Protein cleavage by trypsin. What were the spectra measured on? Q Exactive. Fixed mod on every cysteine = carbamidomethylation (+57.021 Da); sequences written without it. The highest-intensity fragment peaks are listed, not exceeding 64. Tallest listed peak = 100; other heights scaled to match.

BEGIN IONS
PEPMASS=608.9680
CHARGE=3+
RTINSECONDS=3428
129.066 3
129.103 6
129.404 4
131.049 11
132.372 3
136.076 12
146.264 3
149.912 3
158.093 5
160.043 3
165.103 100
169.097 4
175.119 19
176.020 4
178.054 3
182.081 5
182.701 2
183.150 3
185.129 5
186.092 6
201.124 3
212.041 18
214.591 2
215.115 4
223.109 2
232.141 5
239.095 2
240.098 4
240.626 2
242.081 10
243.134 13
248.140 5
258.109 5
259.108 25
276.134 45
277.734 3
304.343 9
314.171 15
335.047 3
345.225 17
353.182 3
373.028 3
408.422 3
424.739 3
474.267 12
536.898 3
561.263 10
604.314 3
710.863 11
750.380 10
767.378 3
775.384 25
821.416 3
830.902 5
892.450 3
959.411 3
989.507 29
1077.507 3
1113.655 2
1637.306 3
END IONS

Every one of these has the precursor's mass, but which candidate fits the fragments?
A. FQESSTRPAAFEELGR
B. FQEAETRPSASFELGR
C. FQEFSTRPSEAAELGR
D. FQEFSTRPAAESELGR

The answer is A, FQESSTRPAAFEELGR.

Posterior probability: 0.99
Identified fragments:
m/z 158.093: y1-NH3
m/z 169.097: internal PA
m/z 175.119: y1
m/z 215.115: y2-NH3
m/z 232.141: y2
m/z 240.098: internal QE-H2O
m/z 243.134: internal EL
m/z 248.140: a2
m/z 258.109: internal QE
m/z 259.108: b2-NH3
m/z 276.134: b2
m/z 345.225: y3
m/z 474.267: y4
m/z 710.863: y13²⁺
m/z 750.380: y6
m/z 775.384: y14²⁺
m/z 821.416: y7
m/z 830.902: y15-NH3²⁺
m/z 892.450: y8
m/z 989.507: y9